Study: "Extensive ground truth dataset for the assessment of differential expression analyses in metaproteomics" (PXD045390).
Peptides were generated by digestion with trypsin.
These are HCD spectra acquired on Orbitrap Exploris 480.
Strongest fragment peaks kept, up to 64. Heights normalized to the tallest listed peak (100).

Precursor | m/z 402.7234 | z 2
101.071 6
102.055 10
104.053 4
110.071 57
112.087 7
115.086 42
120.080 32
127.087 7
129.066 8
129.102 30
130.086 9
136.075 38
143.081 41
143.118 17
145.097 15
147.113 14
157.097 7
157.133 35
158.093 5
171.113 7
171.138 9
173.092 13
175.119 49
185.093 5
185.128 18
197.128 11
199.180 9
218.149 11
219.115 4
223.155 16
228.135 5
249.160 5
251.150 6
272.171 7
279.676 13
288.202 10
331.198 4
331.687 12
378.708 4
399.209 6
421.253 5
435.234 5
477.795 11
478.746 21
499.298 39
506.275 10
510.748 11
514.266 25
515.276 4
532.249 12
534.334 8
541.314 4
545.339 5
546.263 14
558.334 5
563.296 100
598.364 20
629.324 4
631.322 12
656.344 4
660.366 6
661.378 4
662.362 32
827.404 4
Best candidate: AAVGAM(+15.99)LR - high
Mods: oxidation on M6; Monoisotopic mass: 803.4324 Da; Backbone bonds with an ion: 6 of 7; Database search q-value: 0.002
Matched peaks: {"y_5": 563.296, "y_1": 175.119, "a_2": 115.086, "b_2": 143.081, "y_5-CH4SO": 499.298, "y_6": 662.362, "y_6-CH4SO": 598.364, "y_6++": 331.687, "y_2": 288.202, "y_4": 506.275, "immonium R-NH3": 112.087, "y_3": 435.234, "y_1-NH3": 158.093, "int. AVG": 228.135, "immonium M": 104.053}